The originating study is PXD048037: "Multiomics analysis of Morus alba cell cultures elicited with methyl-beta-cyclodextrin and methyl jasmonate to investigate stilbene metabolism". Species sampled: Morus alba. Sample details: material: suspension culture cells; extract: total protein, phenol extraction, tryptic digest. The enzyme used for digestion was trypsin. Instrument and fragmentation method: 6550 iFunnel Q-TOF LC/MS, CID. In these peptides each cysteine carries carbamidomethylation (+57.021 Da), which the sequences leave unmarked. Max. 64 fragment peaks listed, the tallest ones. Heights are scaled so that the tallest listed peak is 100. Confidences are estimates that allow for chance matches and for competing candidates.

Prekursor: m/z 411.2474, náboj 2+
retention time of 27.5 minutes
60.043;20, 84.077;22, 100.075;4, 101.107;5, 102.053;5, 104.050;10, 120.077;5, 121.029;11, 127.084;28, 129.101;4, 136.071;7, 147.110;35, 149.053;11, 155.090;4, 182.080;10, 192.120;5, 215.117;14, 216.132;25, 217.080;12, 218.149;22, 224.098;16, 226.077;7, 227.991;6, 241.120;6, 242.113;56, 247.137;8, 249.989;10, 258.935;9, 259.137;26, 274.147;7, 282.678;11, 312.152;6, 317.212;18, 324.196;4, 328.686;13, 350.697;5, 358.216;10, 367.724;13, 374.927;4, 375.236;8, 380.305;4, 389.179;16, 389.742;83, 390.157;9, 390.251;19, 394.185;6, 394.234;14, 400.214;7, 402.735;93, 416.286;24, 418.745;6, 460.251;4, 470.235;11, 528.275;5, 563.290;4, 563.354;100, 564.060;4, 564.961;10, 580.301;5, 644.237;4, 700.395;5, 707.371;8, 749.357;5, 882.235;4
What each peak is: y1 at 147.110, y2 at 218.149, y3 at 317.212, y4 at 416.286, y5 at 563.354, y6++ at 367.724, b2 at 259.137, y1-H2O at 129.101, b2-NH3 at 242.113, b3-NH3 at 389.179, a1 at 60.043, p-NH3++ at 402.735, immonium K at 101.107, immonium F at 120.077
Rank 1: SK(carb)FVVAK [0.90]
Theoretical neutral mass: 820.4807 Da; Mass error: -0.5 ppm; Share of listed intensity explained: 46%; From protein: Prohibitin (L484_017655, W9S8G3); Precursor neutral mass: 820.480 Da